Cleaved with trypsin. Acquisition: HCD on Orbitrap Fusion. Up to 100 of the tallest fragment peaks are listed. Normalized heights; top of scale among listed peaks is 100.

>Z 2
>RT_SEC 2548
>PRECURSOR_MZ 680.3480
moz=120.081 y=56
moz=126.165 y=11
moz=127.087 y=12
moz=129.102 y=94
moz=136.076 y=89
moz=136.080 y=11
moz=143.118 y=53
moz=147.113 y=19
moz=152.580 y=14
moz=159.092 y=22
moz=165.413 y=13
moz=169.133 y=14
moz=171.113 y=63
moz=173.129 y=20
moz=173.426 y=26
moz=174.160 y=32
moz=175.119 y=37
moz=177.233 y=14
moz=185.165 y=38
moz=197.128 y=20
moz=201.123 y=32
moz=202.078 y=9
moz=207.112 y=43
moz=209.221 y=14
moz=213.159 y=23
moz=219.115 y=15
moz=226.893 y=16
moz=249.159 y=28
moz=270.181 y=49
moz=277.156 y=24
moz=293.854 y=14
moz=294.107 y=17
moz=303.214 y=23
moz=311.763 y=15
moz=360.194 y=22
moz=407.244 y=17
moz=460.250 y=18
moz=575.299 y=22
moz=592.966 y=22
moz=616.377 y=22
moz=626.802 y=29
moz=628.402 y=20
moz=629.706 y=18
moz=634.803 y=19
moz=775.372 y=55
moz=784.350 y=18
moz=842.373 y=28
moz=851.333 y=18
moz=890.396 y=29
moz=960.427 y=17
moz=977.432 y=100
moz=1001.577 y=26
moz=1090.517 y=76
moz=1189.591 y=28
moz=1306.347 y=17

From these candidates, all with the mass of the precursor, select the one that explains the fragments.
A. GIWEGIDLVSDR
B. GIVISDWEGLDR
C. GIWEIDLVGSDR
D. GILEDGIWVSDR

Answer: B

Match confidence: confident, 99%
Identified fragments: 175.119 = y1 +R; 460.250 = y4 +GLD; 775.372 = y6 +WE; 890.396 = y7 +D; 977.432 = y8 +S; 1090.517 = y9 +I; 1189.591 = y10 +V; 171.113 = b2 +GI; 270.181 = b3 +V; 143.118 = a2; 159.092 = immonium W